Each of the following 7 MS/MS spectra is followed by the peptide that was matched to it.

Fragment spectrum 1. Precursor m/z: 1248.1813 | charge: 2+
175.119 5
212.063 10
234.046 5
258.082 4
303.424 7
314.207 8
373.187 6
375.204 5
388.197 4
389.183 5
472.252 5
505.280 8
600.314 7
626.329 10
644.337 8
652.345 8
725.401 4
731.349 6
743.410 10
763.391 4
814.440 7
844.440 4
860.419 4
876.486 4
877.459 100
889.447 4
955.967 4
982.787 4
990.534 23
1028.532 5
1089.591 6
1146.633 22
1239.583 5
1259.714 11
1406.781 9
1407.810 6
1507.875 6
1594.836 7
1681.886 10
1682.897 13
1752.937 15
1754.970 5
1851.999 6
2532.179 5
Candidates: {"SLLMAGAVASSTFLGVIPQFVQMK": "very high, 99%"}
Elemental formula: C114H187N27O31S2
Precursor error: +6.1 ppm
Explained intensity: 79%
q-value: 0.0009
Peak assignments: 314.207 is b3+, 373.187 is PQF internal, 375.204 is QFV internal, 389.183 is y3-NH3+, 472.252 is PQFV internal, 505.280 is y4+, 600.314 is PQFVQ internal, 626.329 is b7-H2O+, 644.337 is b7+, 652.345 is y5+, 725.401 is b8-H2O+, 731.349 is PQFVQM internal, 743.410 is b8+, 763.391 is y6-NH3+, 814.440 is b9+, 860.419 is y7-NH3+, 877.459 is y7+, 990.534 is y8+, 1089.591 is y9+, 1146.633 is y10+, 1259.714 is y11+, 1406.781 is y12+, 1594.836 is y14+, 1681.886 is y15+, 1682.897 is y15+ iso1, 1752.937 is y16+, 1851.999 is y17+

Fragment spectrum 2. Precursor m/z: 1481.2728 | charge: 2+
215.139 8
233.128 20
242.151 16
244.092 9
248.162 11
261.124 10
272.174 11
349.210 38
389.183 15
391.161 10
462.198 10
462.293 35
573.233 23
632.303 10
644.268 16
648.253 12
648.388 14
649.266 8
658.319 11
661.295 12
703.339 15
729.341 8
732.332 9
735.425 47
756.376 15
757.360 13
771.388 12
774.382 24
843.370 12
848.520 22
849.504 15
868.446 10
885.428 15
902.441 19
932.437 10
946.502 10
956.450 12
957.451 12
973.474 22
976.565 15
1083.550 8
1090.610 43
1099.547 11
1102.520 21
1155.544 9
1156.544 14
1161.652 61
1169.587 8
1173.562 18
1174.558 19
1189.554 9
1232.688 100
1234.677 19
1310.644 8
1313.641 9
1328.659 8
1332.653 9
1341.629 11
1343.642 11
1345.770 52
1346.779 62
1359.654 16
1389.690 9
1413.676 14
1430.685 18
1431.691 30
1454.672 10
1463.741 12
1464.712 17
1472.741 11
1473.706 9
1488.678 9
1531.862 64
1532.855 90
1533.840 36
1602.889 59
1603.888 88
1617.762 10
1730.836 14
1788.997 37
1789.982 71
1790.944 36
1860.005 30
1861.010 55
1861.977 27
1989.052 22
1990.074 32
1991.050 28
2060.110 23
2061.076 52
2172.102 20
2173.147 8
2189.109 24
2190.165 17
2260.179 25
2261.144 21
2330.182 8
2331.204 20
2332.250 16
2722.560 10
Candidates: {"LQFGGEAAQAEAWAWLAANQLSSVITTK": "very high, 99%"}
Elemental formula: C134H205N35O41
Precursor error: +9.4 ppm
Explained intensity: 61%
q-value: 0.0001
Peak assignments: 215.139 is IT internal, 242.151 is b2+, 244.092 is GGE internal, 248.162 is y2+, 349.210 is y3+, 391.161 is FGGE internal, 462.293 is y4+, 632.303 is b6+, 648.388 is y6+, 703.339 is b7+, 735.425 is y7+, 756.376 is b8-H2O+, 757.360 is b8-NH3+, 774.382 is b8+, 848.520 is y8+, 885.428 is b9-NH3+, 902.441 is b9+, 956.450 is b10-NH3+, 957.451 is b10-NH3+ iso1, 973.474 is b10+, 976.565 is y9+, 1090.610 is y10+, 1102.520 is b11+, 1155.544 is b12-H2O+, 1156.544 is b12-NH3+, 1161.652 is y11+, 1173.562 is b12+, 1174.558 is b12+ iso1, 1232.688 is y12+, 1341.629 is b13-H2O+, 1345.770 is y13+, 1346.779 is y13+ iso1, 1359.654 is b13+, 1430.685 is b14+, 1431.691 is b14+ iso1, 1472.741 is p-NH3++, 1531.862 is y14+, 1532.855 is y14+ iso1, 1602.889 is y15+, 1603.888 is y15+ iso1, 1788.997 is y16+, 1860.005 is y17+, 1861.010 is y17+ iso1, 1989.052 is y18+, 2060.110 is y19+, 2330.182 is y22+, 2331.204 is y22+ iso1

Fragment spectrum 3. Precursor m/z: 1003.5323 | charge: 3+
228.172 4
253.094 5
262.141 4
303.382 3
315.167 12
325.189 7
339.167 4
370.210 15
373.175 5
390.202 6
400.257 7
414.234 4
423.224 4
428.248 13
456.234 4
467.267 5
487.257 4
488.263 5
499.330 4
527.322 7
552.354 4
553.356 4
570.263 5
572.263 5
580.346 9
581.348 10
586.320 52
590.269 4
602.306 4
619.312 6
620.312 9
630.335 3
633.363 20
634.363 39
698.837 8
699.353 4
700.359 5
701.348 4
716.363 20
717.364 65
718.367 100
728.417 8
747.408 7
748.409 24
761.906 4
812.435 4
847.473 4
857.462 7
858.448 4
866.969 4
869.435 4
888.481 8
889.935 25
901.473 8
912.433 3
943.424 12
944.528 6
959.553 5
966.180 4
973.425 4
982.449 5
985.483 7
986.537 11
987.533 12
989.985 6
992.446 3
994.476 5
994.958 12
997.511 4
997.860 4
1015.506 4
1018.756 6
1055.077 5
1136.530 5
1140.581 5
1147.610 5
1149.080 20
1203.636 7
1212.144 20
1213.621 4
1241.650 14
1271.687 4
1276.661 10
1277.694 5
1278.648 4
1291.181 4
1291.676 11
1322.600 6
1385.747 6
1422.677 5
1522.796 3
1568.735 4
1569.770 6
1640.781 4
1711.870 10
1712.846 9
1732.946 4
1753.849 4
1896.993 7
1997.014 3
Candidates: {"LSNLVGKPSENHPLHNSGLLSLDPVQDK": "high, 90%"}
Elemental formula: C131H214N38O43
Precursor error: +0.8 ppm
Explained intensity: 31%
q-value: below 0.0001
Peak assignments: 262.141 is y2+, 315.167 is b3+, 325.189 is PVQ internal, 370.210 is GKPS internal, 373.175 is y3-NH3+, 390.202 is y3+, 400.257 is a4+, 414.234 is SNLV internal, 428.248 is b4+, 499.330 is a5+, 527.322 is b5+, 586.320 is y5+, 630.335 is b12-NH3++, 701.348 is y6+, 761.906 is y14++, 812.435 is b15++, 858.448 is y16-NH3++, 866.969 is y16++, 901.473 is y8+, 997.511 is p-H2O+++, 997.860 is p-NH3+++, 1140.581 is y21-NH3++, 1149.080 is y21++, 1203.636 is b23-NH3++, 1212.144 is b23++, 1241.650 is y23++, 1271.687 is y12+, 1276.661 is b12+, 1291.181 is y24++, 1291.676 is y24++ iso1, 1385.747 is y13+, 1522.796 is y14+, 1732.946 is y16+

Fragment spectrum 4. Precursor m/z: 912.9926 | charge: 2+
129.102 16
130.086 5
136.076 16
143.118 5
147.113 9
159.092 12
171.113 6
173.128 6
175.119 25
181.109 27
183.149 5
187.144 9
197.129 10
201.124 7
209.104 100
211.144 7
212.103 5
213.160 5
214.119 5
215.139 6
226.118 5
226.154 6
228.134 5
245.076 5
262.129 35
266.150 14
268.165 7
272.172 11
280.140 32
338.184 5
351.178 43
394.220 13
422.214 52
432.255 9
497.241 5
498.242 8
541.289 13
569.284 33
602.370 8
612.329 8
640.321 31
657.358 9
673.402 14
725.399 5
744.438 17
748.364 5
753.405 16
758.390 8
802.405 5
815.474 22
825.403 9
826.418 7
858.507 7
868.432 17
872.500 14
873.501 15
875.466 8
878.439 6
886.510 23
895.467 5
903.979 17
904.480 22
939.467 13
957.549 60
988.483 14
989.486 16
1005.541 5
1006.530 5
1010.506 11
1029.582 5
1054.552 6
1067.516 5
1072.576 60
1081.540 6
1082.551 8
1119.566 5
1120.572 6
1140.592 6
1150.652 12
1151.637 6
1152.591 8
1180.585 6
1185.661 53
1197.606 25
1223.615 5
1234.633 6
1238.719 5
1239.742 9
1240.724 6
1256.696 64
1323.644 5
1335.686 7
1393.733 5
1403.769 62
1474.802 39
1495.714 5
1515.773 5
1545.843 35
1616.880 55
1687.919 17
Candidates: {"HAAAAFALDAAAAAAVGLSR": "very high, 99%"}
Elemental formula: C80H129N25O24
Precursor error: +3.5 ppm
Explained intensity: 71%
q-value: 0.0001
Peak assignments: 143.118 is AV-CO internal, 171.113 is AV internal, 173.128 is LS-CO internal, 175.119 is y1+, 181.109 is a2+, 201.124 is LS internal, 209.104 is b2+, 214.119 is AAA internal, 228.134 is AVG internal, 262.129 is b3-H2O+, 280.140 is b3+, 351.178 is b4+, 394.220 is a5+, 422.214 is b5+, 432.255 is y4+, 541.289 is a6+, 569.284 is b6+, 612.329 is a7+, 640.321 is b7+, 673.402 is y7+, 744.438 is y8+, 753.405 is b8+, 815.474 is y9+, 868.432 is b9+, 886.510 is y10+, 903.979 is p-H2O++, 904.480 is p-NH3++, 939.467 is b10+, 957.549 is y11+, 1010.506 is b11+, 1072.576 is y12+, 1081.540 is b12+, 1082.551 is b12+ iso1, 1152.591 is b13+, 1185.661 is y13+, 1223.615 is b14+, 1256.696 is y14+, 1393.733 is b16+, 1403.769 is y15+, 1474.802 is y16+, 1545.843 is y17+, 1616.880 is y18+, 1687.919 is y19+

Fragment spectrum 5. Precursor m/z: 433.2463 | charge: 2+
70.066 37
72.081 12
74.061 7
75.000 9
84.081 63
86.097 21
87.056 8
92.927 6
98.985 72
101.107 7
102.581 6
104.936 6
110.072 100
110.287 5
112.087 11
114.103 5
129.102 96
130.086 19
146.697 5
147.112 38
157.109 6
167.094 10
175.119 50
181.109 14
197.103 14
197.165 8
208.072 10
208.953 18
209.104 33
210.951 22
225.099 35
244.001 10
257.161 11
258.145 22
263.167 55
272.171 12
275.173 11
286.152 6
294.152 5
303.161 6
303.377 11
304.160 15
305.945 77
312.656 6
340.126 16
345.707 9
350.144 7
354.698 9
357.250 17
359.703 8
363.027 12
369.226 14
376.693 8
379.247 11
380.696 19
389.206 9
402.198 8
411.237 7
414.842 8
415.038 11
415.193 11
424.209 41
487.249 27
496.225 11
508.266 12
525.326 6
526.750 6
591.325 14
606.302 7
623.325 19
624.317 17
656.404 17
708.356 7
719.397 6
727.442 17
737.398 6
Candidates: {"KIHPDQK": "very high, 98%"}
Elemental formula: C38H64N12O11
Precursor error: -4.3 ppm
Explained intensity: 37%
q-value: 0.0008
Peak assignments: 70.066 is imm(P), 84.081 is imm(K-NH3), 86.097 is imm(L/I), 101.107 is a1+, 110.072 is imm(H), 129.102 is y1-H2O+, 130.086 is y1-NH3+, 147.112 is y1+, 257.161 is y2-H2O+, 258.145 is y2-NH3+, 275.173 is y2+, 312.656 is y5++, 379.247 is b3+, 487.249 is y4+, 591.325 is b5+, 606.302 is y5-H2O+, 624.317 is y5+, 719.397 is b6+, 737.398 is y6+

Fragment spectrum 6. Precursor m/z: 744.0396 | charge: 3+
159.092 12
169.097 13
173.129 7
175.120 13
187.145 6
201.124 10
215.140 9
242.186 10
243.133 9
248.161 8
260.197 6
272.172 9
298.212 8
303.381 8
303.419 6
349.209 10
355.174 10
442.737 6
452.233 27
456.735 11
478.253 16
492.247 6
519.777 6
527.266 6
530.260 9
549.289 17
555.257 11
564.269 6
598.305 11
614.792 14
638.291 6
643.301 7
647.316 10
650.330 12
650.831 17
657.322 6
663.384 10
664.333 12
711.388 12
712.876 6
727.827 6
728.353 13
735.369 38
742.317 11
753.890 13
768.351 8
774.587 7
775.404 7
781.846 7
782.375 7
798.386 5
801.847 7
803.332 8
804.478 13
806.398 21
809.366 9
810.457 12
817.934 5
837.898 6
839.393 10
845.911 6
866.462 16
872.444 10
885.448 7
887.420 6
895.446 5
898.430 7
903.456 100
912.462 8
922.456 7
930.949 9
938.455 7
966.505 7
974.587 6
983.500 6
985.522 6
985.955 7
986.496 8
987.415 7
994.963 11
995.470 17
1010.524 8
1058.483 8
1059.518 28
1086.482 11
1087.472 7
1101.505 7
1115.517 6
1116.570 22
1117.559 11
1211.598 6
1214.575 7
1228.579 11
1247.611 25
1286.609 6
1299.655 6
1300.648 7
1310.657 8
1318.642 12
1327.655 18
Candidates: {"LKEEFQHAMGGVPAWAETTK": "very high, 99%"}
Elemental formula: C100H152N26O30S
Precursor error: +3.6 ppm
Explained intensity: 49%
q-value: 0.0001
Peak assignments: 159.092 is imm(W), 169.097 is PA internal, 242.186 is b2+, 248.161 is y2+, 349.209 is y3+, 355.174 is PAW internal, 452.233 is y8++, 456.735 is b7++, 478.253 is y4+, 492.247 is b8++, 549.289 is y5+, 555.257 is PAWAE internal, 614.792 is b11++, 650.831 is y13-H2O++, 664.333 is b12++, 728.353 is y14++, 735.369 is y6+, 775.404 is b6+, 806.398 is y7+, 885.448 is y8-H2O+, 895.446 is b7-NH3+, 903.456 is y8+, 912.462 is b7+, 983.500 is b8+, 985.955 is y18-H2O++, 994.963 is y18++, 995.470 is y18++ iso1, 1116.570 is y11+, 1228.579 is b11+, 1247.611 is y12+, 1299.655 is a12+, 1300.648 is y13-H2O+, 1318.642 is y13+, 1327.655 is b12+

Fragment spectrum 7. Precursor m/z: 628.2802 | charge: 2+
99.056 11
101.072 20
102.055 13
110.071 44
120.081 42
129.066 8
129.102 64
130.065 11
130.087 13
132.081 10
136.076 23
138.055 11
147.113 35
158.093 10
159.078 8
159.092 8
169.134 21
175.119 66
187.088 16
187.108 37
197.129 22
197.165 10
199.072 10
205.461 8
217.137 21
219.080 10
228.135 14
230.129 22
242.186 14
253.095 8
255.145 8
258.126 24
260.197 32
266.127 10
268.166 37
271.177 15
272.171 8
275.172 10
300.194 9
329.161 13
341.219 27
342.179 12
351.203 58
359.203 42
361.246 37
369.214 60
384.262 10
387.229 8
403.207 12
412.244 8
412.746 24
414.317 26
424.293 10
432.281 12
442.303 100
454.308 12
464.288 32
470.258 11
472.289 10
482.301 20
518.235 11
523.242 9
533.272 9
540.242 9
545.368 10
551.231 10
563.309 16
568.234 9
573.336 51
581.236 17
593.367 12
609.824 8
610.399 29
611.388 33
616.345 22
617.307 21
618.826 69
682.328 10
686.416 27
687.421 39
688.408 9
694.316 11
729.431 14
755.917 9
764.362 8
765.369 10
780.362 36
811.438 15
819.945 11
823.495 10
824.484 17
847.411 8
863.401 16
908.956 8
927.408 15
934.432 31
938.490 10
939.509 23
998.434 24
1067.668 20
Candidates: {"AWAM[+15.9949]YVDNNR": "high, 90%"}
Elemental formula: C54H78N16O17S
Precursor error: +0.5 ppm
Explained intensity: 15%
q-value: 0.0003
Peak assignments: 136.076 is imm(Y), 158.093 is y1-NH3+, 159.092 is imm(W), 175.119 is y1+, 230.129 is a2+, 258.126 is b2+, 329.161 is b3+, 403.207 is y3+, 518.235 is y4+, 617.307 is y5+, 780.362 is y6+, 863.401 is y7-CH4SO+, 927.408 is y7+, 998.434 is y8+

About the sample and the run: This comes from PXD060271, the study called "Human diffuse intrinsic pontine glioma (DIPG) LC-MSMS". This one is from Homo sapiens. Sample details: material: cells; extract: anti-Flag immunoprecipitation. Peptides were generated by digestion with trypsin. Setup: Q Exactive HF, HCD.